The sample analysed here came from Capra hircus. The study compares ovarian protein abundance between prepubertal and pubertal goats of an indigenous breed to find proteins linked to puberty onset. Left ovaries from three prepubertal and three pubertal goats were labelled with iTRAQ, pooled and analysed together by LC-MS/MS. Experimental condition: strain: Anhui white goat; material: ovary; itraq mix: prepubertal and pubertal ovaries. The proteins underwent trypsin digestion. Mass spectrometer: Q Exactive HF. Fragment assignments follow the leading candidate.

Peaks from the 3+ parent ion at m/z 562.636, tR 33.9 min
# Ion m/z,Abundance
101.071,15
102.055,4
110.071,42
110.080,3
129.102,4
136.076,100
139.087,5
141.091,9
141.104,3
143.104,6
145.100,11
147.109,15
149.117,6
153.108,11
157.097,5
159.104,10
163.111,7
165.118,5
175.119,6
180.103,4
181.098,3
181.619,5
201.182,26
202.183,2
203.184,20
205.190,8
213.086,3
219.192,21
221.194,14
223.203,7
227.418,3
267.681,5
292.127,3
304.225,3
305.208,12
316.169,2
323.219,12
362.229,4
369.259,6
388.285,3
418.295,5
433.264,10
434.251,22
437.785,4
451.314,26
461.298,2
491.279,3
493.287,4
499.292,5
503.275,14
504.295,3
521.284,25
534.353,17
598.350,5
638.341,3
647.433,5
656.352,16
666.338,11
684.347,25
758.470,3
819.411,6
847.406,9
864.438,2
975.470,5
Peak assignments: y1 +K[+304.2054] (451.314) | y2 +M[+15.9949] (598.350) | b1 +[+304.2054]-E (434.251) | b2 +S (521.284) | b3 +Y (684.347) | b4 +Y (847.406) | b5 +Q (975.470) | y2-CH4SO (534.353) | y3-CH4SO (647.433) | b2-H2O (503.275) | b3-H2O (666.338) | a2 (493.287) | a3 (656.352) | a4 (819.411) | immonium Q (101.071) | immonium E (102.055) | immonium Y (136.076)
Putative peptide: [+304.2054]-ESYYQLM[+15.9949]K[+304.2054] 0.99
Modified residues: an iTRAQ 8-plex tag on the N-terminus, oxidation on M7 and an iTRAQ 8-plex tag on K8
Chemical formula: C62[13C]14H120N16[15N]2O22S
Matched intensity: 46%
Bond coverage: 7 of 7
Observed mass: 1684.886 Da
Order taken from the database: none